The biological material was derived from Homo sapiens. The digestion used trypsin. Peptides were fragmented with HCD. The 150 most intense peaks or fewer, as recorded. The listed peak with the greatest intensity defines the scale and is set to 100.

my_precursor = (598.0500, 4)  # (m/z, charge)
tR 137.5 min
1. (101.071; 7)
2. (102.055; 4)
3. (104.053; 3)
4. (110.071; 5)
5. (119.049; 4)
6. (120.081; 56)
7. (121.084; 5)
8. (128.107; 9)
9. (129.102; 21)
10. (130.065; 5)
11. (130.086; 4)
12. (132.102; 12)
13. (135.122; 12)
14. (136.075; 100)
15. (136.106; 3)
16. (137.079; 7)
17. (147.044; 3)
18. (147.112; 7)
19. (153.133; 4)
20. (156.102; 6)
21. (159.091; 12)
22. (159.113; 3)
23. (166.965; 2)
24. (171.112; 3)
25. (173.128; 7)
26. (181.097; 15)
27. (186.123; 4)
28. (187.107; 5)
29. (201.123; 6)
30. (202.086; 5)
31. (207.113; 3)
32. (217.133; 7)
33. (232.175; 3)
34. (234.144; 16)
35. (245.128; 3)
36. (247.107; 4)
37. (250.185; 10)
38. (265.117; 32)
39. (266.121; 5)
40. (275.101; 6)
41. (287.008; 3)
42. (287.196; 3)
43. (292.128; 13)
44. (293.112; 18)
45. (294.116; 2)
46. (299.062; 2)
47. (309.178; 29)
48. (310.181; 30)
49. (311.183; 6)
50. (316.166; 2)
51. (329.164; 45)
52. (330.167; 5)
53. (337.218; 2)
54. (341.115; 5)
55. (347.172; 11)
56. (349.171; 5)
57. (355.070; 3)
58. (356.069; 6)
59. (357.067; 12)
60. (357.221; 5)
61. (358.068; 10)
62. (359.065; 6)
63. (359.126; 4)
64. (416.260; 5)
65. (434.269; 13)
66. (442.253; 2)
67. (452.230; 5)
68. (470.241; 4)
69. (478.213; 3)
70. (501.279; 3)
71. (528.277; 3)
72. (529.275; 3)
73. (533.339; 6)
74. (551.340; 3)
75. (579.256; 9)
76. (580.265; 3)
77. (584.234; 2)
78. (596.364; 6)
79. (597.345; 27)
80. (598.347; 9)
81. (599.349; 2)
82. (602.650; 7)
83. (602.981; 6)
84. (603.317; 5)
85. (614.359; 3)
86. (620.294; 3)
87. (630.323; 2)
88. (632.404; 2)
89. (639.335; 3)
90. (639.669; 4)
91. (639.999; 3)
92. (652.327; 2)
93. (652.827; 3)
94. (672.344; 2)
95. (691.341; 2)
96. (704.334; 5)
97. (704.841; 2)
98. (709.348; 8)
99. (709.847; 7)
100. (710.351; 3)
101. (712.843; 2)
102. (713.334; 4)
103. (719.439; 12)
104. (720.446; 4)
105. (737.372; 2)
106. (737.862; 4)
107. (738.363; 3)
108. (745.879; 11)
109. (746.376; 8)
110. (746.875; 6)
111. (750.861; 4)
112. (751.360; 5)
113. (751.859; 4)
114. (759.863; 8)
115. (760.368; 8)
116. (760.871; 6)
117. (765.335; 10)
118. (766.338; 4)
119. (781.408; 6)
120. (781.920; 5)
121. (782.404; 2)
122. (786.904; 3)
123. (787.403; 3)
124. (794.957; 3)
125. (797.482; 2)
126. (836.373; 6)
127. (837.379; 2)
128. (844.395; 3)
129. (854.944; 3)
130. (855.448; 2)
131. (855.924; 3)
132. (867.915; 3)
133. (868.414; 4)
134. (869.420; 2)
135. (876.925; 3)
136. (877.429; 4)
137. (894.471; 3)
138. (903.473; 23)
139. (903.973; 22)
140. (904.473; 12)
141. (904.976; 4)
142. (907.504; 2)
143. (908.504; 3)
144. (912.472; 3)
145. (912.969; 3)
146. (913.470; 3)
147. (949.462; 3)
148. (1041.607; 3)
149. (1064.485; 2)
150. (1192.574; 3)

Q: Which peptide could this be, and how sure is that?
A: YEYQPFAGKIKDIAWTEDSK
Reliability: probable, 90%

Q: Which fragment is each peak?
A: y1 (147.112); y2 (234.144); y3 (349.171); y4 (478.213); y5 (579.256); y6 (765.335); y7 (836.373); y8 (949.462); y9 (1064.485); y10 (1192.574); y14 2+ (781.408); y15 2+ (854.944); y16 2+ (903.473); y16 3+ (602.650); b2 (293.112); b4 (584.234); y1-H2O (129.102); y1-NH3 (130.086); y13-NH3 2+ (737.372); y16-H2O 2+ (894.471); b2-H2O (275.101); a2 (265.117); int(PFA) (316.166); int(PFAGK) (501.279); int(PFAGKI) (614.359); imm Q (101.071); imm E (102.055); imm F (120.081); imm Y (136.075); imm W (159.091); imm F 13C (121.084); imm Y 13C (137.079); a2 13C (266.121); b2 13C (294.116); y5 13C (580.265); y16 3+ 13C (602.981); y16 3+ 13C2 (603.317); y6 13C (766.338); y7 13C (837.379); y15 2+ 13C (855.448); y16 2+ 13C (903.973); y16 2+ 13C2 (904.473); y16 2+ 13C3 (904.976)

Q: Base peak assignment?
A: Ion: imm Y. m/z: 136.075. Corresponds to the immonium ion of tyrosine.